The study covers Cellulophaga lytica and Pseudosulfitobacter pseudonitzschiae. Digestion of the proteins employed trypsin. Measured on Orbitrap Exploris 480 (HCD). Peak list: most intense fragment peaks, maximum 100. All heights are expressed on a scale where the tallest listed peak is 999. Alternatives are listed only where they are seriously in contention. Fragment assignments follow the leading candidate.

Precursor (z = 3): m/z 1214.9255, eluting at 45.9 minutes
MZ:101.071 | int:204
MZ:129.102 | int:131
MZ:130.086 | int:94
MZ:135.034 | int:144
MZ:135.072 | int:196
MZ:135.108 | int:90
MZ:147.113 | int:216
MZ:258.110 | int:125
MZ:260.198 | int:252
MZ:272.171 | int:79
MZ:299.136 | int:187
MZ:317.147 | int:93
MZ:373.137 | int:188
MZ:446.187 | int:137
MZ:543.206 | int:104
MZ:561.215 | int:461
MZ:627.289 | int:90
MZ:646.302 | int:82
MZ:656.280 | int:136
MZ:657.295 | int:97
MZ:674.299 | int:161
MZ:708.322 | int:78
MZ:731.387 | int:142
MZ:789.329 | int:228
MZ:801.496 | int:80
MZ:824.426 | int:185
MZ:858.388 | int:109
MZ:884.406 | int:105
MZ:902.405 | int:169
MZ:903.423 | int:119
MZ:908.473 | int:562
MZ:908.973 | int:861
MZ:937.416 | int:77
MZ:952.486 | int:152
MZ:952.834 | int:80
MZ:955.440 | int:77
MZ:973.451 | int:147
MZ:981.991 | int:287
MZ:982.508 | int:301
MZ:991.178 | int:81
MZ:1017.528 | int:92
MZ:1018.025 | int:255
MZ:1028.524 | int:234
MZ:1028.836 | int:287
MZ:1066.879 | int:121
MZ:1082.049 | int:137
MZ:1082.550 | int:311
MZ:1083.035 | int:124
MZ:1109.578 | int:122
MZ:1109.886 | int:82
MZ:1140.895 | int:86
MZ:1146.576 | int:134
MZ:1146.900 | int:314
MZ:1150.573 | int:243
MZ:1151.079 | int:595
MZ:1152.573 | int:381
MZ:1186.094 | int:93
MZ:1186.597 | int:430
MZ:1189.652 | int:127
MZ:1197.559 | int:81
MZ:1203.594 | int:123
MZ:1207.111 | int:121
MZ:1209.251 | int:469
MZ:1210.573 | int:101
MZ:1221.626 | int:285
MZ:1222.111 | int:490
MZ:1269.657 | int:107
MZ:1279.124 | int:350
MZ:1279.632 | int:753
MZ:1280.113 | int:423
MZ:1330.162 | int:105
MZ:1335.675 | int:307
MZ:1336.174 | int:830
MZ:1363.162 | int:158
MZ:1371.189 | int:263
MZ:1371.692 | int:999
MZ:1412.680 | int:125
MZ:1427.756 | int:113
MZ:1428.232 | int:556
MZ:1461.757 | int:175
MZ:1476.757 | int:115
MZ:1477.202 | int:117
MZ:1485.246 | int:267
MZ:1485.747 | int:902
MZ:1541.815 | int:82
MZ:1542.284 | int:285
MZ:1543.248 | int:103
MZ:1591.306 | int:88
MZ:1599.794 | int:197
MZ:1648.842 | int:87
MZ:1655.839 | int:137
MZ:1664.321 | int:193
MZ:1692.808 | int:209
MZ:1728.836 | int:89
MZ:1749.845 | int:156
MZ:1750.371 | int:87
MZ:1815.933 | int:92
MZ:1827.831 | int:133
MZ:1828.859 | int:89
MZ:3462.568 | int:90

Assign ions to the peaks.
147.113 = y1 | 260.198 = y2 | 801.496 = y7 | 1189.652 = y11 | 1461.757 = y14 | 731.387 = y14^2 | 824.426 = y15^2 | 1815.933 = y17 | 908.473 = y17^2 | 981.991 = y18^2 | 1017.528 = y19^2 | 1082.049 = y20^2 | 1150.573 = y21^2 | 1186.094 = y22^2 | 1221.626 = y23^2 | 1279.124 = y24^2 | 1335.675 = y25^2 | 1371.189 = y26^2 | 1485.246 = y28^2 | 317.147 = b3 | 446.187 = b4 | 561.215 = b5 | 674.299 = b6 | 789.329 = b7 | 902.405 = b8 | 973.451 = b9 | 1827.831 = b17 | 129.102 = y1-H2O | 130.086 = y1-NH3 | 299.136 = b3-H2O | 543.206 = b5-H2O | 656.280 = b6-H2O | 884.406 = b8-H2O | 955.440 = b9-H2O | 646.302 = a6 | 1209.251 = precursor-NH3^3 | 258.110 = internal-DAA | 373.137 = internal-QED | 627.289 = internal-PAWSNA | 101.071 = imm. Q | 908.973 = y17^2 13C | 1082.550 = y20^2 13C | 1151.079 = y21^2 13C | 1279.632 = y24^2 13C | 1336.174 = y25^2 13C | 1485.747 = y28^2 13C

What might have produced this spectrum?
STQEDIDLALDAAHEAFPAWSNASATERSNALLK
How sure: 0.99
Runners-up: none found

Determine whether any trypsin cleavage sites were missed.
Yes, 1; the enzyme did not cut after R28.

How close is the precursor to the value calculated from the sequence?
m/z (calc) = 1214.9272; error = -1.4 ppm.

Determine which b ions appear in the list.
b3, b4, b5, b6, b7, b8, b9 and b17.